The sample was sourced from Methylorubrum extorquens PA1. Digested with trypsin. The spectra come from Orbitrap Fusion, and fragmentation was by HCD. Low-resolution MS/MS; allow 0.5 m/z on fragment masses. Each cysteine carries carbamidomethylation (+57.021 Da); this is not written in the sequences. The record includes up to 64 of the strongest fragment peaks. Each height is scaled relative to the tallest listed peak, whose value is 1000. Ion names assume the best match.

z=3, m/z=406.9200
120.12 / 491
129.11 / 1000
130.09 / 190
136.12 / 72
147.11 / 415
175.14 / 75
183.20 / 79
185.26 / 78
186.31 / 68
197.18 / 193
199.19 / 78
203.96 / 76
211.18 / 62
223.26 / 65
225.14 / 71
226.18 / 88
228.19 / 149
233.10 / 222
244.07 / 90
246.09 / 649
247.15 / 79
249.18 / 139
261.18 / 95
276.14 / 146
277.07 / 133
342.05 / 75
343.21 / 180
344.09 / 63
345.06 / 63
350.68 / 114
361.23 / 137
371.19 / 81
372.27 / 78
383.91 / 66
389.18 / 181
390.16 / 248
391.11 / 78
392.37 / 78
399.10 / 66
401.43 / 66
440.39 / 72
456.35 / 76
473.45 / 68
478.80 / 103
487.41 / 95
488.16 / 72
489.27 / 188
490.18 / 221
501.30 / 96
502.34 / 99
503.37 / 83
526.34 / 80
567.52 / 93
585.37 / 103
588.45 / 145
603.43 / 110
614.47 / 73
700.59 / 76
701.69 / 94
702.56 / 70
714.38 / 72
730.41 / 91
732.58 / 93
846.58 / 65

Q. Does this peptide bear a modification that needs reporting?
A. Negative.

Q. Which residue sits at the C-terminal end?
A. Lysine, symbol K.

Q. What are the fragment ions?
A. 129.11 [y1-H2O], 246.09 [y2], 120.12 [immonium F], 147.11 [y1], 489.27 [y4], 389.18 [b3], 343.21 [y3-H2O], 228.19 [y2-H2O], 588.45 [y5], 361.23 [y3], 501.30 [b4-NH3], 487.41 [b8++], 730.41 [b6], 371.19 [b3-H2O], 225.14 [b2-NH3]

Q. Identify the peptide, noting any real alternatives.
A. KLFELVKDVK
Est. probability: 99%
Alternative assignments: nothing close

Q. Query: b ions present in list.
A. b3, b6 and b8.

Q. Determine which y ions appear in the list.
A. y1, y2, y3, y4 and y5.

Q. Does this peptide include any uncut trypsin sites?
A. 2 missed: after K1 and K7.

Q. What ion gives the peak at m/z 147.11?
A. For m/z 147.11, the assignment is y1: the last residue (K), charge 1+.